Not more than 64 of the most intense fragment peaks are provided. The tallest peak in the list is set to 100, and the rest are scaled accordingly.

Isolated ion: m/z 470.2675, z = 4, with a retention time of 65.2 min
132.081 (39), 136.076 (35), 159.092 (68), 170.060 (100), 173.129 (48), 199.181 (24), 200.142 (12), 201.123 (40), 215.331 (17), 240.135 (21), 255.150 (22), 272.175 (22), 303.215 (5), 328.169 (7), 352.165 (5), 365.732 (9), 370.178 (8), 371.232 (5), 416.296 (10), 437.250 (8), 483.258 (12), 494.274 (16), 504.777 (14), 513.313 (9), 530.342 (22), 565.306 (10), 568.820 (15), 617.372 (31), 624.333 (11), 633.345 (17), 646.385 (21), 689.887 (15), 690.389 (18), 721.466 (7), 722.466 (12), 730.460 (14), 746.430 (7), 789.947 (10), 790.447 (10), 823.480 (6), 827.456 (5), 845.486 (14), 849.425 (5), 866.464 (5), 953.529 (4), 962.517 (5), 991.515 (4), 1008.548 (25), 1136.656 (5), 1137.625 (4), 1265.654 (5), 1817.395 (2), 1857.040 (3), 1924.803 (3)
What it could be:
* WLSLIEKYDLSNLRK (confidence 99%)
Modified residues: none
Molecular formula: C87H140N22O24
Calculated mass: 1877.0411 Da
Cleavages seen: 13 of 14
Source protein: F-box only protein 15 (Fbxo15, Q9QZN0)
Position in protein: 189-203
Neutral mass: 1877.041 Da
Residues the ladder does not order: W1-L2
Annotated peaks:
136.076  immonium Y
159.092  immonium W
173.129  internal LS-CO
200.142  y_3-NH3²⁺
201.123  internal LS
272.175  a_2
303.215  y_2
365.732  y_6²⁺
416.296  y_3
504.777  y_8²⁺
513.313  y_4-NH3
530.342  y_4
568.820  y_9²⁺
617.372  y_5
624.333  y_10-H2O²⁺
633.345  y_10²⁺
689.887  y_11²⁺
690.389  y_11²⁺ isotope
730.460  y_6
746.430  y_12²⁺
789.947  y_13²⁺
790.447  y_13²⁺ isotope
845.486  y_7
866.464  b_14²⁺
991.515  y_8-NH3
1008.548  y_8
1136.656  y_9

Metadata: The analysed material came from Mus musculus. Conditions of this sample: material: nuclear extract; extract: GFP-trap immunoprecipitate. Proteins were subjected to digestion with trypsin. MS2 spectra: HCD, acquired on Q Exactive HF-X.